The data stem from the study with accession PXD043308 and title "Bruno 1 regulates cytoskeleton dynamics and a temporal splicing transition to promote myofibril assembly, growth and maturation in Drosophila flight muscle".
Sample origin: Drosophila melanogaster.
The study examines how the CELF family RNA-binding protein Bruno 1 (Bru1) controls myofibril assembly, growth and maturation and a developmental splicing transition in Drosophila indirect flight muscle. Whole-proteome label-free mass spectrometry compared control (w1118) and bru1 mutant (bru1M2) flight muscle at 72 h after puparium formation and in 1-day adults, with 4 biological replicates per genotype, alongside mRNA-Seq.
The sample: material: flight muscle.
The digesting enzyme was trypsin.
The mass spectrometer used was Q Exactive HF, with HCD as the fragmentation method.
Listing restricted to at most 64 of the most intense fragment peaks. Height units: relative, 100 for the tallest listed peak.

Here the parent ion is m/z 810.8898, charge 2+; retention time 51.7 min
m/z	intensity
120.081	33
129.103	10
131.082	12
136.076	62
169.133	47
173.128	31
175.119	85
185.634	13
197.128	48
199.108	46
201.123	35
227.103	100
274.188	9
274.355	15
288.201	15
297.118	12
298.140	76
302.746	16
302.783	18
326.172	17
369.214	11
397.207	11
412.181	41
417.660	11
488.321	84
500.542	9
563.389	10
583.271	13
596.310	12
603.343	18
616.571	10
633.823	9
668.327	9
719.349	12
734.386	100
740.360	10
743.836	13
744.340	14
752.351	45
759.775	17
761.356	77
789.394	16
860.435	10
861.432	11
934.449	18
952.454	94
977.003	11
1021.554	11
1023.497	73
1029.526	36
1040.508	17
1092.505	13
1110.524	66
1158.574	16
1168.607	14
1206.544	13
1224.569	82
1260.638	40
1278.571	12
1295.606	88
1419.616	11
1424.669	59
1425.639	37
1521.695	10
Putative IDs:
1. VPEANSAW(diox)MDTVIR 90%
Calculated monoisotopic mass: 1619.7614 Da | Mass error: +2.3 ppm | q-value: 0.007
Explained peaks:
120.081	33	unknown
129.103	10	unknown
131.082	12	unknown
136.076	62	unknown
169.133	47	a2
173.128	31	int(TV-28)
175.119	85	y1
185.634	13	unknown
197.128	48	b2
199.108	46	int(PE-28)
201.123	35	int(TV)
227.103	100	int(PE)
274.188	9	unknown
274.355	15	unknown
288.201	15	y2
297.118	12	unknown
298.140	76	int(PEA)
302.746	16	unknown
302.783	18	unknown
326.172	17	b3
369.214	11	a4
397.207	11	b4
412.181	41	int(PEAN)
417.660	11	unknown
488.321	84	y4
500.542	9	unknown
563.389	10	unknown
583.271	13	unknown
596.310	12	unknown
603.343	18	y5
616.571	10	unknown
633.823	9	unknown
668.327	9	unknown
719.349	12	unknown
734.386	100	y6
740.360	10	unknown
743.836	13	unknown
744.340	14	unknown
752.351	45	y13-18^2
759.775	17	unknown
761.356	77	y13^2
789.394	16	unknown
860.435	10	unknown
861.432	11	unknown
934.449	18	y7-18
952.454	94	y7
977.003	11	unknown
1021.554	11	unknown
1023.497	73	y8
1029.526	36	unknown
1040.508	17	unknown
1092.505	13	y9-18
1110.524	66	y9
1158.574	16	unknown
1168.607	14	unknown
1206.544	13	y10-18
1224.569	82	y10
1260.638	40	unknown
1278.571	12	y11-17
1295.606	88	y11
1419.616	11	unknown
1424.669	59	y12
1425.639	37	unknown
1521.695	10	y13